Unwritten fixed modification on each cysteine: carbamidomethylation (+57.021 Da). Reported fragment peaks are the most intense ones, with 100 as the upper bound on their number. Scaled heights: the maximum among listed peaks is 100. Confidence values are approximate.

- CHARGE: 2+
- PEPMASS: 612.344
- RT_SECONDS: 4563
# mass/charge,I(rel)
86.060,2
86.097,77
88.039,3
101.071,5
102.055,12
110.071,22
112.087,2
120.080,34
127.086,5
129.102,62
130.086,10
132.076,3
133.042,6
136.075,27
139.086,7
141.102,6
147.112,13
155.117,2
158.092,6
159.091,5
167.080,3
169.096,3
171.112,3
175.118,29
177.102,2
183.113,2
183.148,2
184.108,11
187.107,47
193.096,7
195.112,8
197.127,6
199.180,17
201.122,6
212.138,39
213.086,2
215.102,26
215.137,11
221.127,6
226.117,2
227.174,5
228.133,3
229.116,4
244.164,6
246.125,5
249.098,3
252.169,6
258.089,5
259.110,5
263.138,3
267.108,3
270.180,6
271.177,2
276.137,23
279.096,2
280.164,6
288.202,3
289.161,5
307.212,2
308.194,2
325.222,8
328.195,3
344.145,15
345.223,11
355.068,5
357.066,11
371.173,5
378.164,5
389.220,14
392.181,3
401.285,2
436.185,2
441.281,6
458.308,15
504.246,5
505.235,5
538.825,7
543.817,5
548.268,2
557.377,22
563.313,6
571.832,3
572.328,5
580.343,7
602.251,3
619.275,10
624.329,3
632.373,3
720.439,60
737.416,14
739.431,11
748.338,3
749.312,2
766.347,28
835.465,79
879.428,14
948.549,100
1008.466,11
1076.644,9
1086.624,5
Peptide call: M[Oxidation]KLDYVLGLR
Certainty: 99%
Elemental formula: C55H94N14O15S | Calculated mass: 1222.6744 Da | Explained intensity: 51% | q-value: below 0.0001 | Neutral mass: 1222.673 Da
Fragment assignments:
86.097: immonium L/I
88.039: immonium D
112.087: immonium R-NH3
136.075: immonium Y
158.092: y1-NH3
171.112: internal LG
175.118: y1
201.122: internal LD-CO
212.138: b2-CH4SO
229.116: internal LD
259.110: b2-NH3
263.138: internal YV
270.180: internal VLG
271.177: y2-NH3
276.137: b2
279.096: internal DY
288.202: y2
325.222: b3-CH4SO
328.195: y3-NH3
345.223: y3
378.164: internal DYV
389.220: b3
392.181: internal LDY
441.281: y4-NH3
458.308: y4
504.246: b4
538.825: y9 2+
557.377: y5
580.343: p-CH4SO 2+
720.439: y6
835.465: y7
948.549: y8
1076.644: y9

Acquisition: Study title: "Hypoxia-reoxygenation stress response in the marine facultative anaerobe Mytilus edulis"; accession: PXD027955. Species: Mytilus edulis. Sample details: material: digestive gland mitochondria; extract: phosphoprotein enrichment; treatment: hypoxia-reoxygenation (10 min anoxia, 15 min reoxygenation). Peptides were generated by digestion with trypsin. The instrument was Q Exactive.